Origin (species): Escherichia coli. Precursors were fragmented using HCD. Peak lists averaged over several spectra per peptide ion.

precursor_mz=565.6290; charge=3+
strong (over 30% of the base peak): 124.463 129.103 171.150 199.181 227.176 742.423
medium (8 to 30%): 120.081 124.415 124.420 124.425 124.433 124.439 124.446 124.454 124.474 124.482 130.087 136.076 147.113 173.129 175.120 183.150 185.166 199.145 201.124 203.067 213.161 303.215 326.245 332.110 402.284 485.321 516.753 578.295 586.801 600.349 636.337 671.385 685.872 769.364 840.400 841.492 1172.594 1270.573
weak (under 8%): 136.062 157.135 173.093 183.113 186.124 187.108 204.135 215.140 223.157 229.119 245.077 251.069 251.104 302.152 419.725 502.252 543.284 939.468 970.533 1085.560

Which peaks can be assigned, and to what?
| m/z | ion |
|---|---|
| 147.11 | y1 |
| 303.22 | y2 |
| 402.28 | y3 |
| 769.36 | y6 |
| 840.40 | y7 |
| 939.47 | y8 |
| 1270.57 | y11 |
| 227.18 | b2 |
| 326.25 | b3 |
| 129.10 | y1-H2O |
| 130.09 | y1-NH3 |
| 485.32 | y4-H3PO4 |
| 600.35 | y5-H3PO4 |
| 671.39 | y6-H3PO4 |
| 742.42 | y7-H3PO4 |
| 841.49 | y8-H3PO4 |
| 970.53 | y9-H3PO4 |
| 1085.56 | y10-H3PO4 |
| 543.28 | y10-H3PO4++ |
| 1172.59 | y11-H3PO4 |
| 586.80 | y11-H3PO4++ |
| 636.34 | y12-H3PO4++ |
| 685.87 | y13-H3PO4++ |
| 199.18 | a2 |
| 171.15 | int(VV-CO) |
| 185.17 | int(IV-CO) |
| 187.11 | int(VS) |
| 199.15 | int(VV) |
| 201.12 | int(EV-CO) |
| 203.07 | int(SD) |
| 213.16 | int(IV) |
| 229.12 | int(EV) |
| 245.08 | int(DE) |
| 332.11 | int(SDE) |

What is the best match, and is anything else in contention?
IIVVSDEVAADT(ph)VRK, 0.99

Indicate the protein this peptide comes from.
PTS system mannose-specific EIIAB component (manX, P69797), residues 191 to 205.

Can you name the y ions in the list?
y1, y2, y3, y6, y7, y8 and y11.